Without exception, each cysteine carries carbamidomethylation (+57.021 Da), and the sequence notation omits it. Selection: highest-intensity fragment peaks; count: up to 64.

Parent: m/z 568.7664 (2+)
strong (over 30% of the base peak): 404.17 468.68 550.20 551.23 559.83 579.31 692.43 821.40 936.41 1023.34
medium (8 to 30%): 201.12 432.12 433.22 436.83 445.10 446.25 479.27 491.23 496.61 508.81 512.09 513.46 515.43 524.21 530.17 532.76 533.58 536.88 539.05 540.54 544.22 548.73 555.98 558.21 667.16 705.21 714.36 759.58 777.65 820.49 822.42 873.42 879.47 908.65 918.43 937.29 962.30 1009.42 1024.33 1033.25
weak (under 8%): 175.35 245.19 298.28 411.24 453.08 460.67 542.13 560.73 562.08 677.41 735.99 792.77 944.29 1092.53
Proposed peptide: LSDELM(ox)DAAR, confident
PTMs: oxidation on M6 | Formula: C45H77N13O19S | Monoisotopic mass: 1135.5179 Da | Intensity explained: 49% | Bond coverage: 8 of 9 | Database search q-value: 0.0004 | Order not fixed by the main ion series: none
Marked peaks: 559.83 prec-H2O²⁺ | 692.43 y6 | 936.41 y8 | 579.31 y5 | 1023.34 y9 | 821.40 y7 | 468.68 y8²⁺ | 432.12 y4 | 937.29 y8 isotope | 558.21 b5 | 873.42 b8-H2O | 705.21 b6 | 445.10 b4 | 820.49 b7 | 1024.33 y9 isotope | 822.42 y7 isotope | 201.12 b2 | 962.30 b9 | 918.43 y8-H2O | 411.24 y7²⁺ | 298.28 b3-H2O | 175.35 y1 | 944.29 b9-H2O | 677.41 a6

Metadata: Source species: Ceratopteris richardii. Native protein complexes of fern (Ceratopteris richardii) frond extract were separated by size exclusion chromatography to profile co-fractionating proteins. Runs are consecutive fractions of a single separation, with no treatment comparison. Sample details: run type: fraction series; material: frond extract; extract: native extract, size exclusion chromatography. Proteins were subjected to digestion with trypsin. Instrument | Orbitrap Fusion. The fragment scans are low resolution (about ±0.5 m/z).